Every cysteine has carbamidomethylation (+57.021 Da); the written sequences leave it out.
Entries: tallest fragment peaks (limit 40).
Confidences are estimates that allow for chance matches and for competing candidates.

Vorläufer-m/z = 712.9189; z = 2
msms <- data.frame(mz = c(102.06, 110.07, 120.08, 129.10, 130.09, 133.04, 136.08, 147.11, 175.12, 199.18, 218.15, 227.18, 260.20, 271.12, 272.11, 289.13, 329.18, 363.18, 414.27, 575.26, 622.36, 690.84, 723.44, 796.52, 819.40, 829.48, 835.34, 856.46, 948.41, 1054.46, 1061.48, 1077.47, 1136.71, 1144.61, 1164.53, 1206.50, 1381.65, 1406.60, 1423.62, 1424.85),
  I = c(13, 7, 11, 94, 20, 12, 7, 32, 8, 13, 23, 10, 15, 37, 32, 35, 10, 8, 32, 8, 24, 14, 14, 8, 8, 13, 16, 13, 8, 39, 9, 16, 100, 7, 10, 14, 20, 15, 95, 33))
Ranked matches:
#1 CKPGSVGVLLPGLK [90%]
Theoretical neutral mass: 1423.8221 Da
Precursor error: +0.8 ppm
Bond coverage: 5 of 13
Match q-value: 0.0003
Protein match: Luciferin 4-monooxygenase (NEMVEDRAFT_v1g234286, A7RP51)
Residues: 344-357
Species: Nematostella vectensis
Observed mass: 1423.823 Da
Ion assignments: 129.10 y1-H2O | 130.09 y1-NH3 | 133.04 a1 | 147.11 y1 | 260.20 y2 | 271.12 b2-H2O | 272.11 b2-NH3 | 289.13 b2 | 414.27 y4 | 796.52 y8 | 1136.71 y12

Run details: Sample species: Nematostella vectensis. Proteins were digested with trypsin. Instrument for these spectra: Q Exactive. The software merged each recognised isotope cluster into one peak at charge 1.